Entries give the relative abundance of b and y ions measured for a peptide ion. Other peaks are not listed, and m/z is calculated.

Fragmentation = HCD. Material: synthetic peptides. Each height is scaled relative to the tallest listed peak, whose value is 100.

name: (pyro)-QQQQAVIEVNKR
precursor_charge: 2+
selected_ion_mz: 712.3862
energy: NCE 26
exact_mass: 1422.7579
(175.1190 12) y1
(240.0979 20) b2
(303.2139 5) y2
(368.1565 41) b3
(417.2568 22) y3
(429.2638 2) y7++
(464.7823 6) y8++
(496.2150 53) b4
(516.3253 23) y4
(528.8116 14) y9++
(567.2521 100) b5
(592.8409 15) y10++
(645.3679 49) y5
(666.3206 31) b6
(758.4519 70) y6
(779.4046 6) b7
(857.5203 37) y7
(908.4472 1) b8
(928.5574 30) y8
(1056.6160 10) y9

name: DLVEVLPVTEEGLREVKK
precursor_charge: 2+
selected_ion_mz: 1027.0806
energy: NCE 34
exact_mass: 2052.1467
(147.1128 6) y1
(229.1183 89) b2
(275.2078 7) y2
(328.1867 73) b3
(374.2762 2) y3
(457.2293 100) b4
(556.2977 35) b5
(594.8328 1) y10++
(659.4199 3) y5
(669.3818 5) b6
(692.8934 30) y12++
(749.4354 10) y13++
(798.9696 3) y14++
(829.5254 12) y7
(863.4909 4) y15++
(913.0251 2) y16++
(958.5680 8) y8
(969.5671 2) y17++
(1087.6106 6) y9
(1188.6583 12) y10
(1287.7267 5) y11
(1384.7794 80) y12
(1497.8635 12) y13

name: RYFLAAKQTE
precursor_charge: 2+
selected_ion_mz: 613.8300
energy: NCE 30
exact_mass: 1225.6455
(148.0604 16) y1
(249.1081 30) y2
(377.1667 12) y3
(489.7796 61) b8++
(505.2617 13) y4
(540.3035 42) b9++
(576.2988 5) y5
(580.3242 11) b4
(651.3613 27) b5
(722.3984 61) b6
(850.4934 100) b7
(978.5519 24) b8

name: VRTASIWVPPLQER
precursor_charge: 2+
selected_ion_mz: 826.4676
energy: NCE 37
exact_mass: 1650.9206
(175.1190 48) y1
(256.1768 11) b2
(304.1616 6) y2
(357.2245 4) b3
(432.2201 6) y3
(505.7927 2) b9++
(515.2936 7) b5
(628.3777 13) b6
(642.3569 8) y5
(739.4097 100) y6
(776.9333 2) y13++
(814.4570 38) b7
(838.4781 21) y7
(913.5254 52) b8
(1024.5575 41) y8
(1137.6415 13) y9
(1220.7150 4) b11
(1224.6736 15) y10
(1295.7107 11) y11
(1348.7736 5) b12
(1396.7583 21) y12
(1477.8162 6) b13

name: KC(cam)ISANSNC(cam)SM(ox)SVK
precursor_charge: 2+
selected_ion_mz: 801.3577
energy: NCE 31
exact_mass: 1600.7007
(147.1128 23) y1
(246.1812 8) y2
(289.1329 40) b2
(333.2133 23) y3
(402.2169 40) b3
(480.2487 6) y4
(489.2490 13) b4
(560.2861 23) b5
(567.2807 5) y5
(657.2949 14) y12++
(728.3049 8) b13++
(737.3102 24) y13++
(761.3610 28) b7
(841.3542 19) y7
(928.3863 32) y8
(1035.4346 6) b9
(1042.4292 43) y9
(1113.4663 31) y10
(1200.4983 100) y11
(1313.5824 51) y12
(1356.5341 5) b12
(1473.6130 26) y13

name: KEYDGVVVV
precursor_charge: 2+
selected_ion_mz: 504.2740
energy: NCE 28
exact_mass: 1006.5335
(118.0863 21) y1
(217.1547 31) y2
(316.2231 1) y3
(346.6661 1) b6++
(396.2003 2) b7++
(421.2082 2) b3
(536.2351 4) b4
(593.2566 4) b5
(692.3250 52) b6
(791.3934 100) b7
(890.4618 26) b8

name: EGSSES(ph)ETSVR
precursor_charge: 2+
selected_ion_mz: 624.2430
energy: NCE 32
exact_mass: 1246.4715
(175.1190 54) y1
(187.0713 23) b2
(274.1034 12) b3
(274.1874 21) y2
(361.2194 57) y3
(462.2671 100) y4
(487.6950 14) y8++
(591.3097 41) y5
(758.3080 65) y6
(887.3506 11) y7
(974.3826 18) y8
(1061.4147 11) y9

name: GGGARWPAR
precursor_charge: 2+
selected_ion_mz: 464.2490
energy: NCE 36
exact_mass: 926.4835
(115.0502 10) b2
(172.0717 17) b3
(175.1190 100) y1
(243.1088 7) b4
(246.1561 4) y2
(341.6746 3) b7++
(343.2088 54) y3
(399.2099 33) b5
(529.2881 53) y4
(585.2892 23) b6
(753.3791 23) b8
(813.4478 2) y7

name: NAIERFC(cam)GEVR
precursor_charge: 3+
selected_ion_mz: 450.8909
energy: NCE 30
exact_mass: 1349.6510
(175.1190 19) y1
(186.0873 13) b2
(274.1874 30) y2
(299.1714 4) b3
(403.2299 1) y3
(460.2514 14) y4
(462.2294 20) y7++
(526.7507 100) y8++
(583.2928 89) y9++
(618.8113 29) y10++
(620.2820 6) y5
(767.3505 6) y6